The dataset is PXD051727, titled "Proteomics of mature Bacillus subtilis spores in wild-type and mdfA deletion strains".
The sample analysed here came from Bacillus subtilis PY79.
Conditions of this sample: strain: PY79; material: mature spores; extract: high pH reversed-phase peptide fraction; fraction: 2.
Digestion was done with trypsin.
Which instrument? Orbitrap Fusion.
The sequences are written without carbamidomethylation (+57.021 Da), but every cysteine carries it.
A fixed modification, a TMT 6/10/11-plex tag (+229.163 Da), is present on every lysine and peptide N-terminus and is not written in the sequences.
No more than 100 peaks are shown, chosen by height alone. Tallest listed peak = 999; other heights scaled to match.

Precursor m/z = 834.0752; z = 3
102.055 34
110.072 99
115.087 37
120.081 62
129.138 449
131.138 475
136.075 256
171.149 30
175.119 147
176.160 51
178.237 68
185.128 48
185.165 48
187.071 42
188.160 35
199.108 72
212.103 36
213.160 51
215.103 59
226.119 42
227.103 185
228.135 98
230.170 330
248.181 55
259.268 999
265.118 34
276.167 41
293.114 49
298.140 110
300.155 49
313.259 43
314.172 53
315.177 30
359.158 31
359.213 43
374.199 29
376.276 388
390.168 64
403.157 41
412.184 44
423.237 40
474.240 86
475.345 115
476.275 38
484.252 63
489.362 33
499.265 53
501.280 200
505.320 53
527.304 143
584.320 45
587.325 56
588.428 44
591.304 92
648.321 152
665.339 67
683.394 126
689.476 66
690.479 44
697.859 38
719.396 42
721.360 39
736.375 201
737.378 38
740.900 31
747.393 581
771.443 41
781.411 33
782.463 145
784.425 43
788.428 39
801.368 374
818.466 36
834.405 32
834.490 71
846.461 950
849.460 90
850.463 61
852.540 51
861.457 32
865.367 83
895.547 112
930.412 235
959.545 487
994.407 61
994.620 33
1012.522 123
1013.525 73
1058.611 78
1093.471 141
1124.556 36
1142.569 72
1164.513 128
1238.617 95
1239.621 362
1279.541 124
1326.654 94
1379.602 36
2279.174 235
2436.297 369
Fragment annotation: 102.055 imm E | 129.138 reporter | 131.138 reporter | 136.075 imm Y | 175.119 y1 | 230.170 whole tag | 276.167 y2 | 314.172 int(VVD) | 476.275 b2 | 484.252 y4-NH3 | 501.280 y4 | 527.304 b3-CH4SO | 584.320 y5-CH4SO | 591.304 b3 | 648.321 b4 | 683.394 b5-CH4SO | 719.396 a5 | 747.393 b5 | 782.463 b6-CH4SO | 801.368 y7-CH4SO | 818.466 a6 | 846.461 b6 | 865.367 y7 | 895.547 b7-CH4SO | 930.412 y8-CH4SO | 959.545 b7 | 994.407 y8 | 994.620 b8-CH4SO | 1058.611 b8 | 1093.471 y9-CH4SO | 1164.513 y10-CH4SO | 1279.541 y11-CH4SO
Candidate: M[+15.9949]VDGVVLVVDAYEGCM[+15.9949]PQTR
P(correct): 0.99
Calculated monoisotopic mass: 2499.2011 Da
Precursor mass error: +1.1 ppm
Share of listed intensity explained: 51%
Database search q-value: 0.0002
Protein match: Large ribosomal subunit assembly factor BipA (bipA, O07631)
Protein's organism: Bacillus subtilis